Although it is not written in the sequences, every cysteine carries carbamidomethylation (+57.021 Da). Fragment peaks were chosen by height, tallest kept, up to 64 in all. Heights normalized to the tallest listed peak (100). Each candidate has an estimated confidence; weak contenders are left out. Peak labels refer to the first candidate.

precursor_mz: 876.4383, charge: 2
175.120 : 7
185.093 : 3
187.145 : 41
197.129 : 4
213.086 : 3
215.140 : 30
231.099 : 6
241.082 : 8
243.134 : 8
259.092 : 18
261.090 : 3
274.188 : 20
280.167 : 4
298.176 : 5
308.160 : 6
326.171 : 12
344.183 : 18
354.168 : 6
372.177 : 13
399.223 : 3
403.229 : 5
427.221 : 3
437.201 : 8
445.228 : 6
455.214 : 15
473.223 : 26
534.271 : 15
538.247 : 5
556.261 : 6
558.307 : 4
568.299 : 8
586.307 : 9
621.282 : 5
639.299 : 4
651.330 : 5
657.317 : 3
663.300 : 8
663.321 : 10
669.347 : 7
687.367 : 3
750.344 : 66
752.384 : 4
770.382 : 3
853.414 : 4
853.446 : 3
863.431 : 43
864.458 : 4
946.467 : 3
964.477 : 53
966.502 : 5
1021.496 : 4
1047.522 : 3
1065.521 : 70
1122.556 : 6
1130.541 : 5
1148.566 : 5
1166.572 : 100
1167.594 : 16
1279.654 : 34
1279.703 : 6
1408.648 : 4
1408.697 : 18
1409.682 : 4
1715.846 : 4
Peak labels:
y1 +R	175.120
y2 +V	274.188
y3 +E	403.229
y4 +M	534.271
y5 +E	663.321
y6 +S	750.344
y7 +I	863.431
y8 +T	964.477
y9 +T	1065.521
y10 +T	1166.572
y11 +L	1279.654
y12 +E	1408.697
b2 +TI	215.140
b3 +E	344.183
b4 +E	473.223
b5 +L	586.307
b6 +T	687.367
y8-H2O	946.467
y9-H2O	1047.522
y10-H2O	1148.566
b2-H2O	197.129
b3-H2O	326.171
b4-H2O	455.214
b5-H2O	568.299
b6-H2O	669.347
b7-H2O	770.382
a2	187.145
a4	445.228
int. EE-CO	231.099
int. EE-H2O	241.082
int. IE	243.134
int. EE	259.092
int. EM	261.090
int. IEE-H2O	354.168
int. IEE	372.177
Top candidate: TIEELTTTISEMEVR, 99%
Molecular formula: C73H126N18O29S
Precursor error: -2.2 ppm
Explained intensity: 83%
Precursor neutral mass: 1750.862 Da

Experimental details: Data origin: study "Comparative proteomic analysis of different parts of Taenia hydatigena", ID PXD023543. Sample source (organism): Taenia hydatigena. Enzyme: trypsin. Recorded on TripleTOF 5600.